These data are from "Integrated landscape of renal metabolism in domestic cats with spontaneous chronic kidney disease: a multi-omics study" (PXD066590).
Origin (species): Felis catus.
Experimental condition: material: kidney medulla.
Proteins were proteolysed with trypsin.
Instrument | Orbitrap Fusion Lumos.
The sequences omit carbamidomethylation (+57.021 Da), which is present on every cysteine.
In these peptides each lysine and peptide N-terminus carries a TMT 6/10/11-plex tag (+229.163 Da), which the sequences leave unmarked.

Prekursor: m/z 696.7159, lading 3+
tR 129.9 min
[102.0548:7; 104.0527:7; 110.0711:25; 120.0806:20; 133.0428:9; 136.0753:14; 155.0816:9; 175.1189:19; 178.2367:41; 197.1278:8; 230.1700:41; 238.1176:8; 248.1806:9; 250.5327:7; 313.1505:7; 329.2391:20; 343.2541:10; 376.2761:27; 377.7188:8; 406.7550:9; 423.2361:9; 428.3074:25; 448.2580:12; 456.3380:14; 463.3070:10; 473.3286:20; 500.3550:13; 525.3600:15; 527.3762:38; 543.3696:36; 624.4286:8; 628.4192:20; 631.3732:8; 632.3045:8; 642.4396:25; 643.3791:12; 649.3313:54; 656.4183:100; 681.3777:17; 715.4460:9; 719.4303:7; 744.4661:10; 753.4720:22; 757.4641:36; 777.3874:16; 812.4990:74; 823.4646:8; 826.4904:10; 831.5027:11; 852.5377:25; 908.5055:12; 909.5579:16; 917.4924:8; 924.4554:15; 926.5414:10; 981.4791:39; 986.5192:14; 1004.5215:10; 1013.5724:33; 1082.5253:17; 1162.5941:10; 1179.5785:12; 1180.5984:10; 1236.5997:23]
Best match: VVVEPVGPTGFQPETFR
Posterior probability: 0.99
Alternative assignments: n/a
Mods: only the fixed ones
Monoisotopic mass: 2087.1254 Da
Bond coverage: 14 of 16
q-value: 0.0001
Source protein: Large ribosomal subunit protein mL37 (MRPL37, A0ABI7YJP6)
Species: Felis catus
Stretches of unproven order: P13-E14, T15-F16
Ions assigned: 102.0548 is imm(E), 120.0806 is imm(F), 175.1189 is y1, 230.1700 is tag ion, 313.1505 is internal-GPTG, 329.2391 is b1, 423.2361 is y3, 428.3074 is b2, 527.3762 is b3, 628.4192 is a4, 632.3045 is y5-NH3, 649.3313 is y5, 656.4183 is b4, 753.4720 is b5, 777.3874 is y6, 852.5377 is b6, 909.5579 is b7, 924.4554 is y7, 981.4791 is y8, 1082.5253 is y9, 1179.5785 is y10, 1236.5997 is y11